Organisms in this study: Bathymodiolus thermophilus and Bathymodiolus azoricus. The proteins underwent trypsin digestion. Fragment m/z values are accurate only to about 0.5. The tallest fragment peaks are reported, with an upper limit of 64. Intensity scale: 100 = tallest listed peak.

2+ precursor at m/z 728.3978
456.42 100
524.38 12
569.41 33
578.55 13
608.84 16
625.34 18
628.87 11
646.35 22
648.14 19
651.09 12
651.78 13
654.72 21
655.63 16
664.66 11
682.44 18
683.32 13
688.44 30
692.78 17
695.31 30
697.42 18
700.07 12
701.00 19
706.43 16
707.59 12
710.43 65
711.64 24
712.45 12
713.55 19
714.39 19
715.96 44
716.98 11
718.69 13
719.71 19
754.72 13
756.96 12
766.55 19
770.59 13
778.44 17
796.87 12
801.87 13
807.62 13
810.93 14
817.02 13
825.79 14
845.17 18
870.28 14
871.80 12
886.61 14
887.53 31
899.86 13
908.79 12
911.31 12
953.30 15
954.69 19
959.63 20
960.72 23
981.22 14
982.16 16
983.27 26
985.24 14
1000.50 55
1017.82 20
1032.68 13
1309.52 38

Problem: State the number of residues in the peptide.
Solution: 12 residues long.

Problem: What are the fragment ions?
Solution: y_4+ at 456.42, y_5+ at 569.41, y_6+ at 682.44, p-H2O++ at 719.71, b_7+ at 887.53, y_8+ at 959.63, b_8+ at 1000.50, b_11+ at 1309.52

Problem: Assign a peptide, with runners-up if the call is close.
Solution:
- DSFFNYLLPIVK - 0.99